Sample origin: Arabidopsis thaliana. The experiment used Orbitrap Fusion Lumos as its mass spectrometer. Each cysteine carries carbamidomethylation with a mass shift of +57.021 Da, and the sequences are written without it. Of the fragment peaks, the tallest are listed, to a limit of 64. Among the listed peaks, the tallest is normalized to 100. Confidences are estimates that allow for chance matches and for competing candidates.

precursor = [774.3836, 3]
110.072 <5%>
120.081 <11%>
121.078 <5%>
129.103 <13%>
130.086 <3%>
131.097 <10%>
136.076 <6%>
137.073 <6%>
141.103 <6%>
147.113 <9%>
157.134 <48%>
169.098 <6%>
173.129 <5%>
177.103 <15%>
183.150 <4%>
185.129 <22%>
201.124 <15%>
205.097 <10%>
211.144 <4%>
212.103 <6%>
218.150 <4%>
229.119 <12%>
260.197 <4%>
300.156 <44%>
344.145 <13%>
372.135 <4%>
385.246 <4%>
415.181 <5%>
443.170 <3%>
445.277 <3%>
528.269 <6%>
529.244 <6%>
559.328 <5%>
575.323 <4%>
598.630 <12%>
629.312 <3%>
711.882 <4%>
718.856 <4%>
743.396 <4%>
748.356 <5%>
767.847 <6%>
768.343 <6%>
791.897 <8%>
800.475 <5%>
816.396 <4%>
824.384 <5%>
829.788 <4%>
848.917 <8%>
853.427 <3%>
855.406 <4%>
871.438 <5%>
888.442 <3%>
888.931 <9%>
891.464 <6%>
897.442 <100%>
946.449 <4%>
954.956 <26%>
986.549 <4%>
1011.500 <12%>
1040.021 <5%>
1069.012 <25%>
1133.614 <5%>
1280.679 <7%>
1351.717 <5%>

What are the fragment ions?
y1 +K (147.113); y2 +I (260.197); y4 +AN (445.277); y7 +RAQ (800.475); y9 +AD (986.549); y10 +F (1133.614); y11 +F (1280.679); y12 +A (1351.717); y13++ +A (711.882); y14++ +C (791.897); y15++ +N (848.917); y16++ +P (897.442); y17++ +D (954.956); y18++ +L (1011.500); y19++ +D (1069.012); b2 +AI (185.129); b3 +D (300.156); b5 +LD (528.269); y1-H2O (129.103); y1-NH3 (130.086); y16-H2O++ (888.442); y16-NH3++ (888.931); y17-NH3++ (946.449); a2 (157.134); int. ID-CO (201.124); int. PN (212.103); int. ID (229.119); int. DLD (344.145); int. PNC (372.135); int. PNCA (443.170); immonium F (120.081)

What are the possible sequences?
AIDLDPNCAAFFADRAQANIK
Estimated confidence: almost certain, 99%
Also possible: -

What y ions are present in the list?
y1, y2, y4, y7, y9, y10, y11, y12, y13, y14, y15, y16, y17, y18 and y19.

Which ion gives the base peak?
The ion observed at m/z 897.442 is y16++. It represents the last 16 residues (PNCAAFFADRAQANIK), charge 2+.

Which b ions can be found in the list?
b2, b3 and b5.

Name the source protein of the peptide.
Protein SGT1 homolog B (SGT1B, Q9SUT5), residues 28 to 48.